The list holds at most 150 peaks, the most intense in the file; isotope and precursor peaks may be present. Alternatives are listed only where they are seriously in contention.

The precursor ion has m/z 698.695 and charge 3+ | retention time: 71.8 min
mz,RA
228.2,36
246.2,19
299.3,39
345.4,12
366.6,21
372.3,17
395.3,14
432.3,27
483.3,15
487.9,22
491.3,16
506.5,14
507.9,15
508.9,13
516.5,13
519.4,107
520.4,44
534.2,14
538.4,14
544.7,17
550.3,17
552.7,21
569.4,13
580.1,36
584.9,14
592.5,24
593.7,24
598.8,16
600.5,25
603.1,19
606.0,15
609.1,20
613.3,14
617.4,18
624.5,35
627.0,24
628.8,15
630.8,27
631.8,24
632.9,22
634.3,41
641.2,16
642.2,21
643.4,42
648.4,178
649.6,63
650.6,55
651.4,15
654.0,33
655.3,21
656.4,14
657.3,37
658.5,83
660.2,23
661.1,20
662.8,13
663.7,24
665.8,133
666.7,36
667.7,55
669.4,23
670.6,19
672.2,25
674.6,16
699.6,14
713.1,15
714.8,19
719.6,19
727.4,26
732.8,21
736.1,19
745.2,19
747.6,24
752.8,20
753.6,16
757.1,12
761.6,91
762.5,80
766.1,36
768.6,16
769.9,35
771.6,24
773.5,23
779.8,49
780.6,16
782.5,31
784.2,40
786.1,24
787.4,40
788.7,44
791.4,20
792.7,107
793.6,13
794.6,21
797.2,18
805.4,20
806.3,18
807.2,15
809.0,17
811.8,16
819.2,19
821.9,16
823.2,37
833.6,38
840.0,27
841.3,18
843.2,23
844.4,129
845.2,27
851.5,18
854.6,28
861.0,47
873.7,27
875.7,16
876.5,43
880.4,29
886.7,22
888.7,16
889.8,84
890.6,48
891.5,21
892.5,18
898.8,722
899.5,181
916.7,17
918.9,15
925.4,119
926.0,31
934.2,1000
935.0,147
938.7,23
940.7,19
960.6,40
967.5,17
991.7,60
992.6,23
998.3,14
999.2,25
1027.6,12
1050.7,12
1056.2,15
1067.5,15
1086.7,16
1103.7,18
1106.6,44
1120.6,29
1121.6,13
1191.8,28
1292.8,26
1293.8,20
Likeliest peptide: VKAPDYKTAETELESSVAR (99%)
Modified residues: none
Formula: C90H148N24O33
Calculated mass: 2093.0641 Da
Protein match: Translation initiation factor 2 subunit alpha (eif2a, A0A558G7Y3)
Precursor neutral mass: 2093.063 Da
Residues the ladder does not order: P4-D5, Y6-K7, T11-E12, S15-A18
Peak annotations: 934.2 y17++, 898.8 y16++, 648.4 y6, 665.8 y18+++, 925.4 b17++ or y17-H2O++, 792.7 y14++, 519.4 y5, 761.6 y7, 889.8 y16-H2O++, 658.5 b12-H2O++, 649.6 y6 13C, 991.7 y9, 520.4 y5 13C, 960.6 b18++, 299.3 b3, 1120.6 y10, 1191.8 y11, 1292.8 y12, 992.6 y9 13C, 1293.8 y12 13C, 1121.6 y10 13C

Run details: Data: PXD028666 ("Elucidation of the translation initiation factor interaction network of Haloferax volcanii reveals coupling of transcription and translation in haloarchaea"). Organism: Haloferax volcanii. Sample details: material: cytoplasmic extract, nickel affinity eluate; extract: His6-tag co-affinity isolation, tryptic digest. The enzyme used for digestion was trypsin. The instrument was LTQ Orbitrap Velos, and the fragmentation method was CID. Fragment masses are of low resolution, good to about 0.5 m/z.